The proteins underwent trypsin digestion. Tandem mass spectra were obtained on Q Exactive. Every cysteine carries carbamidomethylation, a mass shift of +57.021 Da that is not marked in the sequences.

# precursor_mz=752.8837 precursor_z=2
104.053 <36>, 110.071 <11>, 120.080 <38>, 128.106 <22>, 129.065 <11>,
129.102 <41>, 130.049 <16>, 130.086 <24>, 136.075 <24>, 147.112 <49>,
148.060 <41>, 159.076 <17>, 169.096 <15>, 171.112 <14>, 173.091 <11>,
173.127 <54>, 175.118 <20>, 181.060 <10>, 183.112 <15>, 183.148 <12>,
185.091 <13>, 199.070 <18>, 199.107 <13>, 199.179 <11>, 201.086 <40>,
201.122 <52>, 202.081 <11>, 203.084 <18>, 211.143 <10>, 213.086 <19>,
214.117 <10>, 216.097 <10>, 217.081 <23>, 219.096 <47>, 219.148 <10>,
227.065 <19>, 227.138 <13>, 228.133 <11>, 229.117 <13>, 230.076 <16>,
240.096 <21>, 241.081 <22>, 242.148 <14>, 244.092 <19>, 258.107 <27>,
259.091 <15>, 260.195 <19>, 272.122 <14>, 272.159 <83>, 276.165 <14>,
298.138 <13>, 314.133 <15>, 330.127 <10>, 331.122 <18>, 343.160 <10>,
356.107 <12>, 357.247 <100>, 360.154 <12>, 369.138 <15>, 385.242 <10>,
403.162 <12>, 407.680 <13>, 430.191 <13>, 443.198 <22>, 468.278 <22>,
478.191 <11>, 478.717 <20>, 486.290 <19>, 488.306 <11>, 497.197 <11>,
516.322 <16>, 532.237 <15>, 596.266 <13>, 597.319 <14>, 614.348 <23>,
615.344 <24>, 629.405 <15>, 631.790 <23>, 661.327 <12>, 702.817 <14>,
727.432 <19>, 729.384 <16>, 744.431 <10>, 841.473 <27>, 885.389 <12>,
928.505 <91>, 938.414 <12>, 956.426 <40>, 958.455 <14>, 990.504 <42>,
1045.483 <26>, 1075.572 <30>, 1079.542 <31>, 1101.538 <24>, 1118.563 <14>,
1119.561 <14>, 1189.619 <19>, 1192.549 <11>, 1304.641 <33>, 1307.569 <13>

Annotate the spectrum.
357.247 y3; 928.505 y8; 173.127 a2; 201.122 b2; 147.112 y1; 129.102 y1-H2O; 120.080 imm F; 1304.641 y11; 1075.572 y9; 841.473 y7; 130.086 y1-NH3; 614.348 y5; 468.278 y4-H2O; 486.290 y4; 727.432 y6; 260.195 y2; 1189.619 y10; 331.122 int TDN; 183.112 b2-H2O; 597.319 y5-NH3; 430.191 b4; 298.138 b3-H2O; 478.191 int TDNF

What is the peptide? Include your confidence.
1. VTDNFSNLQEPLK | 0.99

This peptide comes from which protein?
Spectrin beta chain (SPTBN2, A0A671YL46), residues 1466 to 1478.

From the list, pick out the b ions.
b2 and b4.